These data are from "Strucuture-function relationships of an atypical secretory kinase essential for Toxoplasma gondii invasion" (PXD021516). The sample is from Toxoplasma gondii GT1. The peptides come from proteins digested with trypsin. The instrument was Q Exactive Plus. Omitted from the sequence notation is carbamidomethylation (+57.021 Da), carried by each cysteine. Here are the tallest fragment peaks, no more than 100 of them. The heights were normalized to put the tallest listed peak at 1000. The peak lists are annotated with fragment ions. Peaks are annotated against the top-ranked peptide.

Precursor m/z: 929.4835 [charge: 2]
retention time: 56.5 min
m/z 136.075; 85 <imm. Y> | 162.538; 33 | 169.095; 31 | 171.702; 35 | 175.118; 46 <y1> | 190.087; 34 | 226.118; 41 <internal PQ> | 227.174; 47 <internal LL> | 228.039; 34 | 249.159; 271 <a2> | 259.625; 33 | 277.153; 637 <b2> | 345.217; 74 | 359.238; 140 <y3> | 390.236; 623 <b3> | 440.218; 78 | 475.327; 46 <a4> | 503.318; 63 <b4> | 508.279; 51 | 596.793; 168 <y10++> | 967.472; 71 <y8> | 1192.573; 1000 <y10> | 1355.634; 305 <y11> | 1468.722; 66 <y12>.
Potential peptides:
* LYLLYPQCFSVDLAR: 0.99
PTMs: only the fixed ones
Formula: C87H132N20O23S
Theoretical neutral mass: 1856.9495 Da
Bond coverage: 7 of 14
Stretches of unproven order: L1-Y2, P6-Q7, C8-D12, L13-A14